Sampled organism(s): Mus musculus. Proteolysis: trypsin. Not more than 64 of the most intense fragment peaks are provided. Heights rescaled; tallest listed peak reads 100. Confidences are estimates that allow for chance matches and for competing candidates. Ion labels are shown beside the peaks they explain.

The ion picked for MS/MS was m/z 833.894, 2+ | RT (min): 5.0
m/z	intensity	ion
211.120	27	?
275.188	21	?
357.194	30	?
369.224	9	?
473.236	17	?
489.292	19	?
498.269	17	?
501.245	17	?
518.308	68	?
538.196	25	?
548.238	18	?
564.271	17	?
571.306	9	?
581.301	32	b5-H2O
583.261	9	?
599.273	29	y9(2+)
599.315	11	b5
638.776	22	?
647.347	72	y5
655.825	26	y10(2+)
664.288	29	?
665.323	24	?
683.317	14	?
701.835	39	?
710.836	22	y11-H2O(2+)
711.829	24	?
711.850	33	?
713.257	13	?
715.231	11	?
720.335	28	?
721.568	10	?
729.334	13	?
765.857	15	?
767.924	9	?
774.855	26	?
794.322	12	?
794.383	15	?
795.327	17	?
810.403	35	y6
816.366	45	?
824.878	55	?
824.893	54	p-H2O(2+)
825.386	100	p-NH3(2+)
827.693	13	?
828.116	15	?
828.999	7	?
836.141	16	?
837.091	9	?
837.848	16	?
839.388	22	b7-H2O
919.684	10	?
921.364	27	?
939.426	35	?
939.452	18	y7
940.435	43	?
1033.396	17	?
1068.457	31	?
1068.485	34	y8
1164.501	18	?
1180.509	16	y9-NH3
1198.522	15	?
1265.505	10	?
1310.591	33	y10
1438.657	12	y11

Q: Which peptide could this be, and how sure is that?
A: EVQLEEEYEDKQK
Confidence in the match: 98%
Alternatives: none